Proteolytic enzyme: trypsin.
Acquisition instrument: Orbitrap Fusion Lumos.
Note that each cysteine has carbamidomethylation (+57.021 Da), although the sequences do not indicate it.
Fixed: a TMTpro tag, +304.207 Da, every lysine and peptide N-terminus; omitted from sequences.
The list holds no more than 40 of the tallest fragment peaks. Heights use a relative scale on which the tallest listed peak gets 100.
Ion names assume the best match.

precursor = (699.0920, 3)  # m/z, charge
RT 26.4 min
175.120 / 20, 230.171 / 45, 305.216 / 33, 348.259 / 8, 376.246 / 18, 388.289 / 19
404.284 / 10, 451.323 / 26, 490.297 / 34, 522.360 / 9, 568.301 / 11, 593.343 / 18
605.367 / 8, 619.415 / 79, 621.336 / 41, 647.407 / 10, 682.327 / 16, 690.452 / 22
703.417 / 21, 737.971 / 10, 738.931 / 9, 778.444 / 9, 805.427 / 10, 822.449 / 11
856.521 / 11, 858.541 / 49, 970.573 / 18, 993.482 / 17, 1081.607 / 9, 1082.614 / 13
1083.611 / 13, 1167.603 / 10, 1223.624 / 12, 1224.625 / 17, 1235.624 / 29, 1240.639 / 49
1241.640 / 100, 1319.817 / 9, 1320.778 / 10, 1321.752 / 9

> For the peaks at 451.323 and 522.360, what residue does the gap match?
Observed 71.037, residue mass 71.037, matched to alanine (A).

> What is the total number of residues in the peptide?
12 residues in total.

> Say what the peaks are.
451.323: y1 +K | 522.360: y2 +A | 619.415: y3 +P | 690.452: y4 +A | 858.541: y6 +PA | 737.971: y9^2 +PSK | 490.297: b2 +AN | 621.336: b3 +M | 805.427: b5 +PS | 703.417: b8^2 +KPA | 738.931: b9^2 +A | 348.259: a1 | 593.343: a3 | 856.521: int(PSKPAA) | 305.216: tag ion

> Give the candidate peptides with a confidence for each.
ANMPSKPAAPAK (prob. 0.99)

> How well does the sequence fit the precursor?
Referenced to the computed m/z of 699.0886, the error is +4.8 ppm.

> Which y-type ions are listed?
y1, y2, y3, y4, y6 and y9.

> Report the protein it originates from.
Cytoskeleton-associated protein 5 (Ckap5, A2AGT5), residues 1078 to 1089.